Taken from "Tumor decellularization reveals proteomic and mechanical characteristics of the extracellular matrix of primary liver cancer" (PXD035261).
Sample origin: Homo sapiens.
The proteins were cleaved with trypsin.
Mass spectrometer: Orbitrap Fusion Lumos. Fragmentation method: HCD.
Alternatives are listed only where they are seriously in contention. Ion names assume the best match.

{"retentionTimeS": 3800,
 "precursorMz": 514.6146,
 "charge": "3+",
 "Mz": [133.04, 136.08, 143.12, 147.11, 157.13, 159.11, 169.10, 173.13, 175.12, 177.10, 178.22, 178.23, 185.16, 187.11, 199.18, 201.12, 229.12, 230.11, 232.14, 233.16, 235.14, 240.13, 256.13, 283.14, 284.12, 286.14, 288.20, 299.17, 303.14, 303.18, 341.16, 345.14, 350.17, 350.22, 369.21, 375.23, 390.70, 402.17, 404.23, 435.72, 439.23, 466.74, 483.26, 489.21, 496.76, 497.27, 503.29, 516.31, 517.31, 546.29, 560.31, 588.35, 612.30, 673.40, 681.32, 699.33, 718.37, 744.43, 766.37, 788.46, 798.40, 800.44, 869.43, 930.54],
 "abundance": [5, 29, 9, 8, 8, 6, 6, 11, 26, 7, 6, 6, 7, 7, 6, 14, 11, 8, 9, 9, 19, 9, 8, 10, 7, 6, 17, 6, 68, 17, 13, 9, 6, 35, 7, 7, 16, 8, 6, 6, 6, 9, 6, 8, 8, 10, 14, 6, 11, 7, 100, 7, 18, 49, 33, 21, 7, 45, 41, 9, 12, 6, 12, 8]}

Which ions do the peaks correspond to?
ion	m/z
y1	175.12
y3	375.23
y4	503.29
y5	560.31
y6	673.40
y7	744.43
y9	930.54
b2	230.11
b3	345.14
b6	612.30
b7	699.33
b8	798.40
b9	869.43
b7-H2O	681.32
int(DPA)	284.12
int(LGQ)	299.17

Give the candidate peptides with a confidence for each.
TQDPAVSVALGQTVR - 99%

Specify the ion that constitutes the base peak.
m/z 560.31 is assigned as y5, that is, the last 5 residues (GQTVR), charge 1+.